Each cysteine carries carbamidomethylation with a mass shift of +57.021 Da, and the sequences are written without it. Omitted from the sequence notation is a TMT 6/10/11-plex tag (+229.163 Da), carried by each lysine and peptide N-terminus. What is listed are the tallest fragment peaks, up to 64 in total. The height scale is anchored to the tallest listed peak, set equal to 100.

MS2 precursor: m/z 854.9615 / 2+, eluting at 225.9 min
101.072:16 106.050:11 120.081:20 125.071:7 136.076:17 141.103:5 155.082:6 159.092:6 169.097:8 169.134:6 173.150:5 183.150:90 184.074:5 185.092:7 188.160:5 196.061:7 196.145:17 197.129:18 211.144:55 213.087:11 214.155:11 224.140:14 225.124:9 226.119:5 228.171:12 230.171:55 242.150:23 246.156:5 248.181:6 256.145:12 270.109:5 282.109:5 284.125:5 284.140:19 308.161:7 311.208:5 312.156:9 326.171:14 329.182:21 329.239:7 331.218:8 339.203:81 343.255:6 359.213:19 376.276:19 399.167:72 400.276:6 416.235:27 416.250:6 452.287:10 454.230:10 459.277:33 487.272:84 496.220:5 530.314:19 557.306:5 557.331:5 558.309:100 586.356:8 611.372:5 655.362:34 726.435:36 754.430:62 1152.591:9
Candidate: EGAAPVPWDPLQLS [99%]
Modifications: only the fixed ones | Calculated monoisotopic mass: 1707.9035 Da | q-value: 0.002 | Protein's organism: Emiliania huxleyi | Neutral mass: 1707.908 Da | Cleavage: one end was not made by the enzyme | Residues the ladder does not order: P7-D9, P10-L13
Interpreted peaks: 101.072 -> imm. Q, 106.050 -> y1, 159.092 -> imm. W, 230.171 -> cleaved tag, 326.171 -> internal-DPL, 329.182 -> y3-H2O, 331.218 -> a1, 339.203 -> internal-PLQ, 359.213 -> b1, 399.167 -> internal-PWD, 416.235 -> b2, 452.287 -> internal-PLQL, 454.230 -> internal-DPLQ, 459.277 -> a3, 487.272 -> b3, 496.220 -> internal-PWDP, 530.314 -> a4, 557.331 -> y5, 558.309 -> b4, 655.362 -> b5, 726.435 -> a6, 754.430 -> b6, 1152.591 -> b9

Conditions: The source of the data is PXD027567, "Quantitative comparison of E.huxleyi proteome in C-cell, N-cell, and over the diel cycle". Origin (species): Emiliania huxleyi. Protease used: trypsin. Fragmentation: HCD; instrument: Q Exactive HF.